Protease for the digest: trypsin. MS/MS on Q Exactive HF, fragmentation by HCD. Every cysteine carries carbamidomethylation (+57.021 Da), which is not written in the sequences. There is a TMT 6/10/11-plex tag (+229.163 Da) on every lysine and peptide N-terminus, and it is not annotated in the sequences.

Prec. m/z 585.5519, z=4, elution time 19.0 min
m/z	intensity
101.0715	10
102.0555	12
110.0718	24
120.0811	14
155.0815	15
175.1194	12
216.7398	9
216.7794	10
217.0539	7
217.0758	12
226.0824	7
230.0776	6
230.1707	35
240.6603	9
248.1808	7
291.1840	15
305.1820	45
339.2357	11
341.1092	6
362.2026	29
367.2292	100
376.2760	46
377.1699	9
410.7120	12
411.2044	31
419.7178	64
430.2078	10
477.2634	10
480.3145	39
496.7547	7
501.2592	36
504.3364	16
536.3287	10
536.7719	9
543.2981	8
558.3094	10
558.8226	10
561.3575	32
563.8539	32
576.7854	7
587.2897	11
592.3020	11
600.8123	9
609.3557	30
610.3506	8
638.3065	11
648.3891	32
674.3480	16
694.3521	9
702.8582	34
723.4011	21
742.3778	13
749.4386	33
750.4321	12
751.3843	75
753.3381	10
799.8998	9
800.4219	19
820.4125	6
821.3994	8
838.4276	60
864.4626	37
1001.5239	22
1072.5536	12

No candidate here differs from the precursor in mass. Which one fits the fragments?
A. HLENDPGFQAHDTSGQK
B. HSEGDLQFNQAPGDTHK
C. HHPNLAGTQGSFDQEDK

Candidate A. Totals of matched b and y ions: 22 for A, 2 for B and 2 for C.

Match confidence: 99%
Ions assigned: b1 at 367.2292, y12++ at 751.3843, b5++ at 419.7178, b5 at 838.4276, y1 at 376.2760, b3++ at 305.1820, b2 at 480.3145, y6 at 864.4626, tag ion at 230.1707, y11++ at 702.8582, y5 at 749.4386, y3 at 561.3575, y4 at 648.3891, b5-NH3++ at 411.2044, b3 at 609.3557, b4++ at 362.2026, H immonium at 110.0718, y7 at 1001.5239, b4 at 723.4011, y10++ at 674.3480, y2 at 504.3364, internal-PG at 155.0815, F immonium at 120.0811, y12-H2O++ at 742.3778, E immonium at 102.0555, b5-H2O++ at 410.7120, y8 at 1072.5536, y9-NH3++ at 592.3020, internal-PGFQAH at 638.3065, a1 at 339.2357, Q immonium at 101.0715, internal-PGFQ at 430.2078, y13-H2O++ at 799.8998, b2++ at 240.6603, y9++ at 600.8123, b5-NH3 at 821.3994, b7++ at 496.7547, b5-H2O at 820.4125, internal-ND at 230.0776